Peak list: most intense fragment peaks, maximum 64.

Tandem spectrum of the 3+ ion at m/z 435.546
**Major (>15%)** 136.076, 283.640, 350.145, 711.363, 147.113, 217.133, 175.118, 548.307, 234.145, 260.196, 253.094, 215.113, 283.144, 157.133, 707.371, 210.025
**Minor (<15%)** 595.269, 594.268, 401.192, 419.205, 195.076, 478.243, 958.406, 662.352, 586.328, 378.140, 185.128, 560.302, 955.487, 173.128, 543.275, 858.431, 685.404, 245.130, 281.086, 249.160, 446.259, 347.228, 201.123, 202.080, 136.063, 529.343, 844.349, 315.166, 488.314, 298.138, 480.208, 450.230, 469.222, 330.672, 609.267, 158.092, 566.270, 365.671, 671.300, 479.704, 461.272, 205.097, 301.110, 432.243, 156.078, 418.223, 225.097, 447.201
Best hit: PDHPFYSNISK (prob. 0.99)
PTMs: none
Intensity explained: 43%
Backbone bonds with an ion: 8 of 10
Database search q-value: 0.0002
Termini: one end was not made by the enzyme
Residues whose order the peaks leave open: P1-H3
Identified fragments:
136.08	imm(Y)
350.15	b3
711.36	y6
147.11	y1
548.31	y5
234.15	y2
594.27	b5
419.21	a4
195.08	b2-H2O
478.24	y8 2+
958.41	b8
955.49	y8
858.43	y7
347.23	y3
844.35	b7
315.17	int(SNI)
480.21	b8 2+ M+1
609.27	int(PFYSN)
566.27	a5
479.70	b8 2+
461.27	y4
447.20	b4

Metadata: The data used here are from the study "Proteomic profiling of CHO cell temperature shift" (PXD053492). The sample comes from Cricetulus griseus. Sample conditions: strain: CHO-K1 (monoclonal antibody producing); material: cells; medium: SFM-II; treatment: 37 °C (no shift). enzyme=trypsin. Mass spectrometer: Orbitrap Eclipse. Fragmentation method: HCD.